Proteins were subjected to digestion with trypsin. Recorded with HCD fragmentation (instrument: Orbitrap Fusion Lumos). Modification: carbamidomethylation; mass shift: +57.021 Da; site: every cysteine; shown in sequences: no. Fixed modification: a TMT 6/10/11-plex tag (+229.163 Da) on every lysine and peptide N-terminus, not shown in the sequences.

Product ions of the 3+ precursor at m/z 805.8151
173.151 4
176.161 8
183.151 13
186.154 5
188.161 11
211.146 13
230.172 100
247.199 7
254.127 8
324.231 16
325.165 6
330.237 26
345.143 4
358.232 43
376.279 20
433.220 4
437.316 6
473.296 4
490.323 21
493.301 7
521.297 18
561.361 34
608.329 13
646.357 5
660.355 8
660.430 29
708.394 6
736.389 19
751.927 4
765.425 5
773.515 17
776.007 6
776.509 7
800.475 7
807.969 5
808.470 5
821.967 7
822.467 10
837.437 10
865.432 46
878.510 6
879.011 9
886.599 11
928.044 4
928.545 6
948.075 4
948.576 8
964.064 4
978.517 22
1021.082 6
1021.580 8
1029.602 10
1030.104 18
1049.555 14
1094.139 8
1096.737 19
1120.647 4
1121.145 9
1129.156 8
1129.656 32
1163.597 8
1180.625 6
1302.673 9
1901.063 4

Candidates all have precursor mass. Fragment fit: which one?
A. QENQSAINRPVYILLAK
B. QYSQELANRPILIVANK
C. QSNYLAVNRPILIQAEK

B
Per candidate, the matched b and y ions number 3 for A, 23 for B and 3 for C.

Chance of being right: 0.99
Assigned peaks:
230.172 → tag ion
865.432 → b5
358.232 → b1
561.361 → y3
660.430 → y4
330.237 → a1
978.517 → b6
490.323 → y2
376.279 → y1
1096.737 → y8
736.389 → b4
521.297 → b2
1030.104 → y16++ iso1
773.515 → y5
324.231 → internal PIL
1049.555 → b7
608.329 → b3
211.146 → internal PI
183.151 → internal PI-CO
886.599 → y6
822.467 → b12++ iso1
1029.602 → y16++
837.437 → a5
1302.673 → b9-NH3
879.011 → b13++ iso1
948.576 → y15++ iso1
1163.597 → b8
660.355 → b9++
493.301 → a2
821.967 → b12++
776.509 → y12++ iso1
437.316 → internal PILI
878.510 → b13++
928.545 → b14++ iso1
776.007 → y12++
708.394 → a4
765.425 → b11++
948.075 → y15++
473.296 → y2-NH3
928.044 → b14++
345.143 → internal SQE